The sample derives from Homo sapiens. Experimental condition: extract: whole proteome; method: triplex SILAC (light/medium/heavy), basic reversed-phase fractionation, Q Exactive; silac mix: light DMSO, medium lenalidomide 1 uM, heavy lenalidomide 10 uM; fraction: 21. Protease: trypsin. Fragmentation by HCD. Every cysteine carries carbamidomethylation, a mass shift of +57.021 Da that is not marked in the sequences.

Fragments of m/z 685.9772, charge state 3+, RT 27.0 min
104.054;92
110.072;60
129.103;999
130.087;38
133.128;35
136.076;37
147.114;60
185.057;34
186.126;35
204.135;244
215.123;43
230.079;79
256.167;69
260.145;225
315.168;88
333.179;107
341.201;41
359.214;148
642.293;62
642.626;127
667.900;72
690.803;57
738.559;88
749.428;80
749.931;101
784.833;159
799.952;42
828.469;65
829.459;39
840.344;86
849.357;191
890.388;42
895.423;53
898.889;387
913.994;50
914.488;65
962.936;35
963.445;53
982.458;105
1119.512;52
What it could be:
1. MKVEGMTCHSCTSTIEGK (99%)
Chemical formula: C81H138N24O30S4
Theoretical neutral mass: 2054.8894 Da
Precursor error: +9.9 ppm
Backbone bonds with an ion: 11 of 17
Observed mass: 2054.910 Da
Stretches of unproven order: G5-M6, T7-C8, C11-I15
Ions assigned:
104.054  immonium M
110.072  immonium H
129.103  y1-H2O+
130.087  y1-NH3+
147.114  y1+
186.126  y2-H2O+
204.135  y2+
215.123  y4-NH3++
260.145  b2+
315.168  y3-H2O+
333.179  y3+
341.201  b3-H2O+
359.214  b3+
642.293  y17+++
642.626  y17+++ isotope
690.803  y12++
784.833  y14++
840.344  y15-H2O++
849.357  y15++
895.423  y8+
898.889  y16++
962.936  y17++
963.445  y17++ isotope
982.458  y9+
1119.512  y10+